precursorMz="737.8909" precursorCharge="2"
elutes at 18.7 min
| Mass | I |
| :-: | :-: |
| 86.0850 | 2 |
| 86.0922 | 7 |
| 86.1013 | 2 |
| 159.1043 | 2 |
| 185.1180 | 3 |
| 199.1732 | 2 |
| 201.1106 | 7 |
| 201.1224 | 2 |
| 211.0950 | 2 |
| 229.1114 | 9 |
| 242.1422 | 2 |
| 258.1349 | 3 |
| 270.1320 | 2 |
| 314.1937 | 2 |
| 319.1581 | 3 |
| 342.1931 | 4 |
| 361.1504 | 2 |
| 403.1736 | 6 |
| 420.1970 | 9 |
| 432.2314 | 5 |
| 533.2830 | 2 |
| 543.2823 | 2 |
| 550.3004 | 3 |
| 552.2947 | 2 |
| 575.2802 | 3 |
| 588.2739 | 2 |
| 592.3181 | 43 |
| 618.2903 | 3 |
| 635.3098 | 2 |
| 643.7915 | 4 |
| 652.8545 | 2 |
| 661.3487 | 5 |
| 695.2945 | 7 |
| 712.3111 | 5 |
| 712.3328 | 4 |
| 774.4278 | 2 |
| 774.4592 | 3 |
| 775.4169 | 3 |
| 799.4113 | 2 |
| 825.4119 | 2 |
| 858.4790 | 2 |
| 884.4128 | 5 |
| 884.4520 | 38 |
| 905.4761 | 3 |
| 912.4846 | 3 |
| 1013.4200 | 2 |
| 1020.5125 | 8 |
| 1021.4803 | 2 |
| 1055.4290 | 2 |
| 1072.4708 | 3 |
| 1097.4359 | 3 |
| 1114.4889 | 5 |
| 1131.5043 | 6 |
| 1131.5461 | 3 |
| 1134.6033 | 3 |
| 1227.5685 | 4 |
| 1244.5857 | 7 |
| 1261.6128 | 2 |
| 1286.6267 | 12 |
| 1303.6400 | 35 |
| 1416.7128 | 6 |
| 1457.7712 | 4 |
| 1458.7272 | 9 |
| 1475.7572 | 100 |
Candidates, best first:
1. EVLLDMLTQLD[Carbamidomethyl]K (confidence 0.20)
2. EVILDMLTQLD[Carbamidomethyl]K (confidence 0.20)
The I/L forms fit the peaks equally well.
Observed mass: 1473.767 Da
Labelled peaks under the best match:
| m/z | ion |
|---|---|
| 201.1224 | a2 |
| 319.1581 | y2 |
| 543.2823 | y4-NH3 |
| 552.2947 | b5-H2O |
| 661.3487 | y5 |
| 774.4278 | y6 |
| 905.4761 | y7 |
| 1020.5125 | y8 |

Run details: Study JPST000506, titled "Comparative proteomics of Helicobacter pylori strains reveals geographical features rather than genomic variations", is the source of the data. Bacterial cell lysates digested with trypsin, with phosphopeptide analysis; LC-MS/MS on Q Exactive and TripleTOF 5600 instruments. Cleaved with trypsin.